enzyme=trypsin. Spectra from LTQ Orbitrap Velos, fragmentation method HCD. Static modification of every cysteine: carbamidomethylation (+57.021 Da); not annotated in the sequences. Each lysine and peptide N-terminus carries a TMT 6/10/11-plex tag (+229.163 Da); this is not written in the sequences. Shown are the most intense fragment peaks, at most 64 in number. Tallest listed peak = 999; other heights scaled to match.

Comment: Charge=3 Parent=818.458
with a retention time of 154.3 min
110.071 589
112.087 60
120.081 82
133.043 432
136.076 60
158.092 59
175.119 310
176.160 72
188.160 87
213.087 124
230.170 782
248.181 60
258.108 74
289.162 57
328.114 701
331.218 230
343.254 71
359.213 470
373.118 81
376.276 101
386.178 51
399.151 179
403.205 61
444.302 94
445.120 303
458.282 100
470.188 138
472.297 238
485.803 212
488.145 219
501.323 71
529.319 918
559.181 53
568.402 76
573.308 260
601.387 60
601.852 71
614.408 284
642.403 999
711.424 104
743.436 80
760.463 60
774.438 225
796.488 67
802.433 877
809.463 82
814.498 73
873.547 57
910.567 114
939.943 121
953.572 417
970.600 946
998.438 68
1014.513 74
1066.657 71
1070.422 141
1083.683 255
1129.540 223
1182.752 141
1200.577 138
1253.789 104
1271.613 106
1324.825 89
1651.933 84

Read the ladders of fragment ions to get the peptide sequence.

In neutral form, the 3+ precursor at m/z 818.458 has a mass of 2452.352 Da.

y ladder, starting at 19.018 for water plus a proton, read from the C-terminus:
y1 175.119: +156.101 = R
y2 289.162: +114.043 = N
y3 403.205: +114.043 = N
y4 760.463: +357.258 = K(+229.16)
y5 873.547: +113.084 = L/I
y6 970.600: +97.053 = P
y7 1083.683: +113.083 = L/I
y8 1182.752: +99.069 = V
y9 1253.789: +71.037 = A
y10 1324.825: +71.036 = A
y ion 1651.933: +327.108 = residues not identified by this step
From the final y ion to the whole peptide (MH+): 801.43 = residues not identified by this step

With a proton (1.007) as the starting point, the b ladder from the N-terminus reads:
b1 359.213: +358.206 = E with the terminal +229.16
b2 472.297: +113.084 = L/I
b3 529.319: +57.022 = G
b4 642.403: +113.084 = L/I
b5 802.433: +160.030 = C(+57.02)
b7 1014.513: +212.080 = a gap consistent with D + P
b8 1129.540: +115.027 = D
b9 1200.577: +71.037 = A
b10 1271.613: +71.036 = A

The steps fix ELGLC<gap 212.080>DAAVLPLKNNR, where a mass stands for residues that they leave open. Each L may be isoleucine.

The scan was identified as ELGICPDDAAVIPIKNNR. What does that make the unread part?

- PD: calculated 212.080, observed 212.080
Whole peptide: calculated 2452.351 Da, measured 2452.352.

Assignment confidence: high, 99%
Annotated peaks: 642.403 [b4] | 970.600 [y6] | 529.319 [b3] | 802.433 [b5] | 230.170 [tag ion] | 328.114 [PDD internal] | 359.213 [b1] | 133.043 [immonium C(cam)] | 953.572 [y6-NH3] | 175.119 [y1] | 614.408 [a4] | 1083.683 [y7] | 472.297 [b2] | 331.218 [a1] | 774.438 [a5] | 1129.540 [b8] | 488.145 [CPDD internal] | 485.803 [y6²⁺] | 399.151 [PDDA internal] | 1182.752 [y8] | 470.188 [PDDAA internal] | 1200.577 [b9] | 213.087 [PD internal] | 1271.613 [b10] | 711.424 [y11-H2O²⁺] | 1253.789 [y9] | 444.302 [a2] | 1324.825 [y10] | 1651.933 [y13] | 373.118 [CPD internal] | 743.436 [y4-NH3] | 568.402 [PIK internal] | 258.108 [DAA internal] | 1014.513 [b7] | 1066.657 [y7-NH3] | 501.323 [a3] | 796.488 [PIKNN internal] | 403.205 [y3] | 760.463 [y4] | 112.087 [immonium R-NH3] | 158.092 [y1-NH3] | 289.162 [y2] | 873.547 [y5] | 386.178 [y3-NH3]